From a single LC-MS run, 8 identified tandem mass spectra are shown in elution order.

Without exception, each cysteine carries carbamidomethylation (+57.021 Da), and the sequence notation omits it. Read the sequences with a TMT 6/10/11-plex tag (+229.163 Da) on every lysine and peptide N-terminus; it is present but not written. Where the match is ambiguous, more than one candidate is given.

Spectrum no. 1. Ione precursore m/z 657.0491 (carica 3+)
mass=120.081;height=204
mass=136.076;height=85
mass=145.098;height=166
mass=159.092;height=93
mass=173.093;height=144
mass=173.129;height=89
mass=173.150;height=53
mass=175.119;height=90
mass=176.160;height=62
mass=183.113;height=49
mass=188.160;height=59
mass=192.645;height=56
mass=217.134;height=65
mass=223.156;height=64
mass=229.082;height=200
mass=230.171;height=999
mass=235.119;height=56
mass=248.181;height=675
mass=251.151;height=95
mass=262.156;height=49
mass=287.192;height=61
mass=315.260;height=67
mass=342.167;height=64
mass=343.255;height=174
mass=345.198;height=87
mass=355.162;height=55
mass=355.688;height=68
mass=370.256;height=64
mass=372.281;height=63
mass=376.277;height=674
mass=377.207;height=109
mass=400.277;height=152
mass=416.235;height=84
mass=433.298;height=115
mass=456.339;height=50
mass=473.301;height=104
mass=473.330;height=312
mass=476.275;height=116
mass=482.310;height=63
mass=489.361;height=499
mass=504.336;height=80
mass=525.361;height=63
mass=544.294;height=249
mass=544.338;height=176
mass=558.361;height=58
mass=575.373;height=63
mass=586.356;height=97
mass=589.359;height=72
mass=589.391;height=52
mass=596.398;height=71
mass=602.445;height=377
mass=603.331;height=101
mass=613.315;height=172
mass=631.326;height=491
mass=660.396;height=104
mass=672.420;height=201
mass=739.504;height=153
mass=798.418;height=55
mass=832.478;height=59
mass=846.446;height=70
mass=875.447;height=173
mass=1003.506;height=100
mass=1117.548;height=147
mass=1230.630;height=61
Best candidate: DAQSPFQNLHLLK, near certain, 99%
Mods: only the fixed ones; Elemental formula: C84[13C]8H147N21[15N]2O24; Error: +2.9 ppm; Explained intensity: 48%; Protein: CD180 antigen (Cd180, Q62192); Residues whose order the peaks leave open: P5-F6
Annotated peaks: y1 +K (376.277), y2 +L (489.361), y3 +L (602.445), y4 +H (739.504), y4 2+ (370.256), b1 +D (345.198), b2 +A (416.235), b3 +Q (544.294), b4 +S (631.326), b6 +PF (875.447), b7 +Q (1003.506), b8 +N (1117.548), b9 +L (1230.630), b4-H2O (613.315), a4 (603.331), Imm-F (120.081), cleaved tag (230.171)

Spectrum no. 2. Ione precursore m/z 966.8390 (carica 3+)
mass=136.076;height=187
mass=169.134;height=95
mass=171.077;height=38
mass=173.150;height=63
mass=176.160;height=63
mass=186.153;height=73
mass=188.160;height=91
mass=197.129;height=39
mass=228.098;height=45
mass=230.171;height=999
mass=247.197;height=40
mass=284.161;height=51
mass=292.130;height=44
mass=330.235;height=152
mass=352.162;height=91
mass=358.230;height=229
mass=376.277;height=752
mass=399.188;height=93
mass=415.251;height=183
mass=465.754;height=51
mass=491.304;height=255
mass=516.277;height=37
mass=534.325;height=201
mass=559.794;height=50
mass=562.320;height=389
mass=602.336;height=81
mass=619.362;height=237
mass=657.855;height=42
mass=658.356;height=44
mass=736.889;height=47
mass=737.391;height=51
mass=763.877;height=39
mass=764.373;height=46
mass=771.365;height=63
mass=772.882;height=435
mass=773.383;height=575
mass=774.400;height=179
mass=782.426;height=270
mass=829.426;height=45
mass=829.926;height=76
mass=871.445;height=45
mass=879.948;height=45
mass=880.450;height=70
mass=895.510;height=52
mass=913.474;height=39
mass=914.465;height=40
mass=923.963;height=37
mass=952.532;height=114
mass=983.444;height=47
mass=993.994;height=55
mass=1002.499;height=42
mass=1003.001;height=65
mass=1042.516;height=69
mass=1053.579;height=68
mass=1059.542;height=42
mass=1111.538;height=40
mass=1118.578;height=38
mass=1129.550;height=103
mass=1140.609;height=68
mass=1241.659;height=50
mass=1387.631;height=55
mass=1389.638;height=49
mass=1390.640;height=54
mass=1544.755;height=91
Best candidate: QGFPDRESPVSDLTSTGLYQDK, near certain, 99%
Mods: only the fixed ones; Elemental formula: C121[13C]8H202N30[15N]2O43; Error: +4.8 ppm; Explained intensity: 85%; Protein: Microtubule-associated protein 1B (Map1b, P14873); Residues whose order the peaks leave open: P4-D5, S8-D12
Annotated peaks: y1 +K (376.277), y2 +D (491.304), y3 +Q (619.362), y4 +Y (782.426), y5 +L (895.510), y6 +G (952.532), y7 +T (1053.579), y8 +S (1140.609), y9 +T (1241.659), b1 +Q (358.230), b2 +G (415.251), b3 +F (562.320), b5 +PD (774.400), b6 2+ +R (465.754), b7 +E (1059.542), b12 (1544.755), b12 2+ (772.882), b13 2+ +L (829.426), b14 2+ +T (879.948), b17 2+ +STG (1002.499), y3-NH3 (602.336), b6-NH3 (913.474), b7-NH3 (1042.516), b8-NH3 (1129.550), b12-H2O 2+ (763.877), b12-NH3 2+ (764.373), b15-H2O 2+ (914.465), b17-NH3 2+ (993.994), a1 (330.235), a3 (534.325), internal-PV-CO (169.134), internal-PV (197.129), internal-SPV (284.161), internal-YQ (292.130), internal-PVSD (399.188), Imm-Y (136.076), cleaved tag (230.171), b12 2+ iso1 (773.383), b13 2+ iso1 (829.926), b14 2+ iso1 (880.450), b17 2+ iso1 (1003.001)

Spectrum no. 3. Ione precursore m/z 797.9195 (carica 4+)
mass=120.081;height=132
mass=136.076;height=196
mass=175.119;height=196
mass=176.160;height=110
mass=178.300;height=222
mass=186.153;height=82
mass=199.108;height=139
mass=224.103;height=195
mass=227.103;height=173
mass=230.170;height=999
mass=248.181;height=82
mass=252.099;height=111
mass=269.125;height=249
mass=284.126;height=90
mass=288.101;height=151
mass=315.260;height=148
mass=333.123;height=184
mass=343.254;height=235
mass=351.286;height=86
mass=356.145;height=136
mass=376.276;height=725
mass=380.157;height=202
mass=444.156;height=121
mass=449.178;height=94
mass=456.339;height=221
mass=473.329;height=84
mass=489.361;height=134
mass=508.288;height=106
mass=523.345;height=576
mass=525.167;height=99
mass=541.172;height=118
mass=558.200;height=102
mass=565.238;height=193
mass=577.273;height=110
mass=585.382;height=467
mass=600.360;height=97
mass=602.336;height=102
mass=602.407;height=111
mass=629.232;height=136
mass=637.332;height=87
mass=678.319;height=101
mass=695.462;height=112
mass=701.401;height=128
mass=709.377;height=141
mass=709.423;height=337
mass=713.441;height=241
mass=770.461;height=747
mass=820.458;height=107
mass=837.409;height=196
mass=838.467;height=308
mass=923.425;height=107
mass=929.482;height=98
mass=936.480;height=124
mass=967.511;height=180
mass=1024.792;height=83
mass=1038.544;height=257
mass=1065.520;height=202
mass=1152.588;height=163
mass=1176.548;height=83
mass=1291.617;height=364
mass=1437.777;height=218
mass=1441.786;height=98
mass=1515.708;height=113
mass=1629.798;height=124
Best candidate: LLEQGITGPEGHVLSHPEEVEAEAVYR, near certain, 99%
Mods: only the fixed ones; Elemental formula: C138[13C]4H223N36[15N]O46; Error: +4.3 ppm; Explained intensity: 40%; Protein: Dihydropyrimidinase-related protein 4 (Dpysl4, O35098); Residues whose order the peaks leave open: I6-L14, S15-H16, P17-E18, E21-A22, A24-Y26
Annotated peaks: y1 +R (175.119), y4 +AVY (508.288), y5 +E (637.332), y7 +EA (837.409), y8 +V (936.480), y9 +E (1065.520), y11 +PE (1291.617), y13 +SH (1515.708), b1 +L (343.254), b2 +L (456.339), b3 +E (585.382), b4 +Q (713.441), b5 +G (770.461), y10-H2O (1176.548), a1 (315.260), internal-GPE (284.126), internal-PEE (356.145), Imm-Y (136.076), cleaved tag (230.170)

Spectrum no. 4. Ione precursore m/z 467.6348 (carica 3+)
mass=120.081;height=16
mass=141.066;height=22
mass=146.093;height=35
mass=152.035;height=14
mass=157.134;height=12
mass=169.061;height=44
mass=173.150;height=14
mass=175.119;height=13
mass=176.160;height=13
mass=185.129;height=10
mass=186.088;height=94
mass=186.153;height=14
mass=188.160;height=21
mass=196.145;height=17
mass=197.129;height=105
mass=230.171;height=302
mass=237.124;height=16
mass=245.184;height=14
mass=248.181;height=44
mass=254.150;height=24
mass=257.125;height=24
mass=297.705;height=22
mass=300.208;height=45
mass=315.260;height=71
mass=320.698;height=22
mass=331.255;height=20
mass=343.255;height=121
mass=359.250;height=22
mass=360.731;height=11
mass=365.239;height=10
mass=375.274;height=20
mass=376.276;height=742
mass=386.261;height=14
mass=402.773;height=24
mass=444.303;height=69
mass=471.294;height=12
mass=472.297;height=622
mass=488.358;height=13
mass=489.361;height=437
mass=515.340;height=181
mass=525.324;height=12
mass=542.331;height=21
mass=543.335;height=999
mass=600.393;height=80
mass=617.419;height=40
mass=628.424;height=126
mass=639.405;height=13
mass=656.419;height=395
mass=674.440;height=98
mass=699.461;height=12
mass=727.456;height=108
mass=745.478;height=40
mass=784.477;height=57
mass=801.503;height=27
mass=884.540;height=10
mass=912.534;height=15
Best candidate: LEAIAGQLK, near certain, 99%
Mods: only the fixed ones; Elemental formula: C58[13C]8H115N13[15N]2O17; Error: +1.5 ppm; Explained intensity: 87%; Protein: Periaxin (Prx, O55103); Residues whose order the peaks leave open: none
Annotated peaks: y1 +K (376.276), y2 +L (489.361), y2 2+ (245.184), y3 +Q (617.419), y4 +G (674.440), y5 +A (745.478), b1 +L (343.255), b2 +E (472.297), b3 +A (543.335), b4 +I (656.419), b5 +A (727.456), b6 +G (784.477), b7 +Q (912.534), y1-NH3 (359.250), y3-NH3 (600.393), b3-H2O (525.324), a1 (315.260), a2 (444.303), a3 (515.340), a4 (628.424), a5 (699.461), a7 (884.540), internal-AI-CO (157.134), internal-AI (185.129), internal-GQ (186.088), internal-AGQ (257.125), cleaved tag (230.171)

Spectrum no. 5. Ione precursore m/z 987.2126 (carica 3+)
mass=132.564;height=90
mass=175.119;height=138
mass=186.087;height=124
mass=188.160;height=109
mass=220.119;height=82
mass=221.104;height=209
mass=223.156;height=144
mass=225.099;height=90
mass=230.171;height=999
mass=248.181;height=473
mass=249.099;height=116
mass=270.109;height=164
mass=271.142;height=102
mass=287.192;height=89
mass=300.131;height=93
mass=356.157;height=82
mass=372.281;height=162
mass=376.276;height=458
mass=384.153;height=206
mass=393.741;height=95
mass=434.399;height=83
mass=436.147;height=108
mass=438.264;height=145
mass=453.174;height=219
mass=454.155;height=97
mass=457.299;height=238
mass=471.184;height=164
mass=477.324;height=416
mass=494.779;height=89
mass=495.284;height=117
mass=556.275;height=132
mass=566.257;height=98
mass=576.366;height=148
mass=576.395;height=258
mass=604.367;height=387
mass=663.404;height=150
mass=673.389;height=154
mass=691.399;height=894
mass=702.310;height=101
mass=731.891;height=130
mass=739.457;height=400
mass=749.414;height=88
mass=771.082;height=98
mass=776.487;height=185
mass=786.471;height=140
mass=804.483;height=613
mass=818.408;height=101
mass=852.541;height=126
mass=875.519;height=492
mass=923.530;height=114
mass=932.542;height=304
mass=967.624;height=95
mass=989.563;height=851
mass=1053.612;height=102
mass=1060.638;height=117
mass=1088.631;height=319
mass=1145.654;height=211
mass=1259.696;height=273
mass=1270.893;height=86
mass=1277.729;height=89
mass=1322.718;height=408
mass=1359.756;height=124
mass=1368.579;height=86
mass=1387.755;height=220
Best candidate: GLGFSIAGGVGNQHIPGDNSIYVTK, near certain, 99%
Mods: only the fixed ones; Elemental formula: C127[13C]8H213N33[15N]2O39; Error: +6.4 ppm; Explained intensity: 72%; Residues whose order the peaks leave open: L2-G3, H14-I15, P16-D18, N19-S20
Annotated peaks: y1 +K (376.276), y2 +T (477.324), y3 +V (576.395), y4 +Y (739.457), y5 +I (852.541), y7 +NS (1053.612), y10 +PGD (1322.718), b1 +G (287.192), b3 +LG (457.299), b4 +F (604.367), b5 +S (691.399), b6 +I (804.483), b7 +A (875.519), b8 +G (932.542), b9 +G (989.563), b10 +V (1088.631), b11 +G (1145.654), b12 +N (1259.696), b13 +Q (1387.755), b5-H2O (673.389), b6-H2O (786.471), a2 (372.281), a5 (663.404), a6 (776.487), a10 (1060.638), a13 (1359.756), internal-AGG (186.087), internal-PGD (270.109), internal-VGN (271.142), internal-GNQ (300.131), internal-PGDN (384.153), internal-PGDNS (471.184), cleaved tag (230.171)

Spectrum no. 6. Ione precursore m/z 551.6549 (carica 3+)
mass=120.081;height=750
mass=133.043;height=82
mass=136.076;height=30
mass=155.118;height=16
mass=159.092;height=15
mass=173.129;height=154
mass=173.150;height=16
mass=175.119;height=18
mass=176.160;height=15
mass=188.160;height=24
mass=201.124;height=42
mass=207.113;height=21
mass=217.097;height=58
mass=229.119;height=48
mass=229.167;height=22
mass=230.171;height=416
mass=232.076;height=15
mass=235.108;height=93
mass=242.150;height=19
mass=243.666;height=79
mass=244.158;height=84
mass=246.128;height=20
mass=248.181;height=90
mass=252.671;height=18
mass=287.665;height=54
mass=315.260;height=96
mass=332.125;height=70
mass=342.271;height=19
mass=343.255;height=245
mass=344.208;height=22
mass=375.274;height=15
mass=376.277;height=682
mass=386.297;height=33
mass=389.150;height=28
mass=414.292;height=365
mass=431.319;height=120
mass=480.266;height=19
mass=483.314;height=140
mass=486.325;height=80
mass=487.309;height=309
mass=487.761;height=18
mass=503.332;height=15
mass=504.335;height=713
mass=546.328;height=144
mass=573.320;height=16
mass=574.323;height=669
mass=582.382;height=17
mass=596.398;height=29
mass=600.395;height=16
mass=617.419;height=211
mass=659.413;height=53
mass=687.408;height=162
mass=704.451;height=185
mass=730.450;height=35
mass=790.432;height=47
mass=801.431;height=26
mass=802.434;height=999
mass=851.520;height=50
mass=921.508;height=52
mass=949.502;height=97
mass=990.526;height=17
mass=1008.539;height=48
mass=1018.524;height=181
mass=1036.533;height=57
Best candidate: IACLDFSLQK, near certain, 99%
Mods: only the fixed ones; Elemental formula: C69[13C]8H127N15[15N]2O20S; Error: +3.4 ppm; Explained intensity: 88%; Protein: T-complex protein 1 subunit alpha (Tcp1, P11983); Residues whose order the peaks leave open: none
Annotated peaks: y1 +K (376.277), y2 +Q (504.335), y2 2+ (252.671), y3 +L (617.419), y4 +S (704.451), y5 +F (851.520), b1 +I (343.255), b2 +A (414.292), b3 +C (574.323), b4 +L (687.408), b5 +D (802.434), b6 +F (949.502), b7 +S (1036.533), y2-H2O (486.325), y2-NH3 (487.309), y2-NH3 2+ (244.158), y3-NH3 (600.395), b7-H2O (1018.524), a1 (315.260), a2 (386.297), a3 (546.328), a4 (659.413), a6 (921.508), a7 (1008.539), internal-SL-CO (173.129), internal-SL (201.124), internal-FS-CO (207.113), internal-FS-H2O (217.097), internal-LD (229.119), internal-AC (232.076), internal-FS (235.108), internal-LQ (242.150), internal-CLD (389.150), Imm-F (120.081), Imm-C(cam) (133.043), cleaved tag (230.171)

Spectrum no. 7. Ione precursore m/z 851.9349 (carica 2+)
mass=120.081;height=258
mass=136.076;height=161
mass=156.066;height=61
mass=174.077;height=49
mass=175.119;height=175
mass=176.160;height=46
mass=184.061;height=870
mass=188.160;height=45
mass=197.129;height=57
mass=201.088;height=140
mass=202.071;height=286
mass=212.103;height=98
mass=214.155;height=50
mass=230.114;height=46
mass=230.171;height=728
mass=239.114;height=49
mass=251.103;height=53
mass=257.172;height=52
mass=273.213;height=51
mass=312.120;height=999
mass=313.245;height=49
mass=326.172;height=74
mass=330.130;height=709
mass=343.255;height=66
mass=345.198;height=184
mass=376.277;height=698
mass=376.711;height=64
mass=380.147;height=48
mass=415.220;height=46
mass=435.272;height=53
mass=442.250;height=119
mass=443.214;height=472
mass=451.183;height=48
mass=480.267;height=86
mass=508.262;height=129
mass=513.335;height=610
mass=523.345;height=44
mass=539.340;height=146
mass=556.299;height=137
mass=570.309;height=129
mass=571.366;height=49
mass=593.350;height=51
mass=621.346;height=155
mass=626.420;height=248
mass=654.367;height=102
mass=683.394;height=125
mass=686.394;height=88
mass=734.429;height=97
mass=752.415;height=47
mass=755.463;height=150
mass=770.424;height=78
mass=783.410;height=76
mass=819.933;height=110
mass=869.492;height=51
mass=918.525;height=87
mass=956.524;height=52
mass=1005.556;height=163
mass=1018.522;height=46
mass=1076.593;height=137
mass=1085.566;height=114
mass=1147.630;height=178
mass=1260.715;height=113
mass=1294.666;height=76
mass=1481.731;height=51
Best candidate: DYLLM[+15.9949]EEEFIR, very likely, 90%
Mods: oxidation on M5; Elemental formula: C74[13C]4H120N15[15N]O24S; Error: +3.9 ppm; Explained intensity: 22%; Protein: 26S proteasome regulatory subunit 4 (Psmc1, P62192); Residues whose order the peaks leave open: M5-E8, F9-I10
Annotated peaks: y1 +R (175.119), y3 +FI (435.272), b1 +D (345.198), b2 +Y (508.262), b3 +L (621.346), b4 +L (734.429), y8-CH4SO (1018.522), y10-CH4SO (1294.666), a2 (480.267), a3 (593.350), precursor-CH4SO 2+ (819.933), Imm-F (120.081), Imm-Y (136.076), cleaved tag (230.171)

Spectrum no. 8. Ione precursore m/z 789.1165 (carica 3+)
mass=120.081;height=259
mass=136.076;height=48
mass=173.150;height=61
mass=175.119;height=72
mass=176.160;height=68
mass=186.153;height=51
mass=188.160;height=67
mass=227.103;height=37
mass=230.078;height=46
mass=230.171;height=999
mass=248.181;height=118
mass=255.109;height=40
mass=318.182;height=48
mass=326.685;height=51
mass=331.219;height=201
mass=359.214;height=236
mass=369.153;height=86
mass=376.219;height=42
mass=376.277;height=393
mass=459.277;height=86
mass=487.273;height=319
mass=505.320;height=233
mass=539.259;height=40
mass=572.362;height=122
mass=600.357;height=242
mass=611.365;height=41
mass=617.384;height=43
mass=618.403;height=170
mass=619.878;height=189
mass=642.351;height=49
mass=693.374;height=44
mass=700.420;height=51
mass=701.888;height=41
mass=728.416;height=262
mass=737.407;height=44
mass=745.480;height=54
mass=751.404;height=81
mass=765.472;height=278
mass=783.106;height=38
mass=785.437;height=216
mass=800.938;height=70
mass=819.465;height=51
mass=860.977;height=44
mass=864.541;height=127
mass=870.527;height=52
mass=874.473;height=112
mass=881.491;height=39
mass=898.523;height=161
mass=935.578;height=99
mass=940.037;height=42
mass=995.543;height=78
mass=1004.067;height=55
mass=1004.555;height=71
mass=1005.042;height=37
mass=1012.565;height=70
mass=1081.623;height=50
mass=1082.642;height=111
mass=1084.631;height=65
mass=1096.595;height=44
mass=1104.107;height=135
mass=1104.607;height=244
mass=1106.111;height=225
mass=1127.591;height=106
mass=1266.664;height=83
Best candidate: EQLQGLNDRFAVFIEK, near certain, 99%
Mods: only the fixed ones; Elemental formula: C102[13C]8H175N25[15N]2O30; Error: +2.9 ppm; Explained intensity: 75%; Protein: Alpha-internexin (Ina, P46660); Residues whose order the peaks leave open: none
Annotated peaks: y1 +K (376.277), y2 +E (505.320), y3 +I (618.403), y4 +F (765.472), y5 +V (864.541), y6 +A (935.578), y7 +F (1082.642), y8 2+ +R (619.878), y12 2+ (819.465), y14 2+ +LQ (940.037), y15 2+ +Q (1004.067), b1 +E (359.214), b2 +Q (487.273), b3 +L (600.357), b4 +Q (728.416), b5 +G (785.437), b6 +L (898.523), b7 +N (1012.565), b8 +D (1127.591), b9 2+ +R (642.351), b11 2+ +FA (751.404), b12 2+ +V (800.938), b13 2+ +F (874.473), b15 2+ +IE (995.543), y8-NH3 2+ (611.365), b6-NH3 (881.491), b9-NH3 (1266.664), a1 (331.219), a2 (459.277), a3 (572.362), a4 (700.420), a6 (870.527), precursor-H2O 3+ (783.106), internal-ND (230.078), internal-FAV (318.182), Imm-F (120.081), cleaved tag (230.171)

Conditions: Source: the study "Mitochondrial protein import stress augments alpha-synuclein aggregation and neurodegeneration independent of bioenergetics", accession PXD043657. The material is from Mus musculus. Conditions of this sample: material: spinal cord, Triton X-100 insoluble fraction; extract: 0.5% Triton X-100 insoluble fraction. Protein cleavage by trypsin. Instrument: Orbitrap Fusion Lumos.